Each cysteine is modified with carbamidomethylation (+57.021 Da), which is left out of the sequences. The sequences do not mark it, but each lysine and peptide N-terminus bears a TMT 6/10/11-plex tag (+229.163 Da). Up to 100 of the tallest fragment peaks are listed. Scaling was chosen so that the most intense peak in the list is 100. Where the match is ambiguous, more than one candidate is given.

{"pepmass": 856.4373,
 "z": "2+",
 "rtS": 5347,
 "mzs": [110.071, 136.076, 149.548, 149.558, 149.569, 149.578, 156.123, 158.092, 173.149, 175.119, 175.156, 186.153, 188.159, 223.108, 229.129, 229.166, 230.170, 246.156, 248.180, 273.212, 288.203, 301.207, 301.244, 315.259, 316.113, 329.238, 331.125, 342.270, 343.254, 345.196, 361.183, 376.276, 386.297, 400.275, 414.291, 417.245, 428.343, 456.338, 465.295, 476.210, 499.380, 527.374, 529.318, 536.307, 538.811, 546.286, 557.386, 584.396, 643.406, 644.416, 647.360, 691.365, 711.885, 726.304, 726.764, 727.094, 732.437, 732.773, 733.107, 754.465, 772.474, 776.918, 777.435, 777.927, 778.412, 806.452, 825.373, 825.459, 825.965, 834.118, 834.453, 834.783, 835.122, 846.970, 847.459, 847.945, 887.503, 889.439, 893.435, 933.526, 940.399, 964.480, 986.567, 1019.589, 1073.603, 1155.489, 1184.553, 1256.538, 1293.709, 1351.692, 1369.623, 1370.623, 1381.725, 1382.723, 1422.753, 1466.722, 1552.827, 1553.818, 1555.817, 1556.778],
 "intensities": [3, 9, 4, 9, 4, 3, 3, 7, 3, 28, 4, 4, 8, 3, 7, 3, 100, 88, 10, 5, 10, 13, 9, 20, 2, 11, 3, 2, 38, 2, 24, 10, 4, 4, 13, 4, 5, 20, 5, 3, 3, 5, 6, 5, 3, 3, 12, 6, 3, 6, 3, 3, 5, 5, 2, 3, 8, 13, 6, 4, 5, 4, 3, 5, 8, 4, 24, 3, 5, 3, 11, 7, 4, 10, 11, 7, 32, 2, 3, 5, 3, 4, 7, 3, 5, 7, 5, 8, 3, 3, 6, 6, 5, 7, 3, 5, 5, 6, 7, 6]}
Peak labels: 175.12 = y(1), 246.16 = y(2), 361.18 = y(3), 476.21 = y(4), 726.30 = y(6), 825.37 = y(7), 940.40 = y(8), 1155.49 = y(10), 1256.54 = y(11), 1369.62 = y(12), 343.25 = b(1), 456.34 = b(2), 557.39 = b(3), 644.42 = b(4), 772.47 = b(5), 887.50 = b(6), 986.57 = b(7), 1073.60 = b(8), 1351.69 = b(10), 1466.72 = b(11), 158.09 = y(1)-NH3, 229.13 = y(2)-NH3, 754.47 = b(5)-H2O, 315.26 = a(1), 428.34 = a(2), 331.13 = internal SQD, 136.08 = imm Y, 230.17 = tag ion, 1370.62 = y(12) iso1
Assignment: LLTSQDVSYDDAR
Confidence: 0.99
PTMs: only the fixed ones
Elemental formula: C70[13C]4H119N18[15N]O27
Calculated mass: 1710.8627 Da
Mass error: -1.6 ppm
Intensity explained: 56%
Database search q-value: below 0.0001
Order not fixed by the main ion series: none

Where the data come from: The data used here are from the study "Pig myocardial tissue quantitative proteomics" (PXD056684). Biological source: Sus scrofa domesticus. Experimental condition: strain: Large White; material: myocardial tissue. Protease: trypsin. Run on Orbitrap Fusion, fragmented with HCD.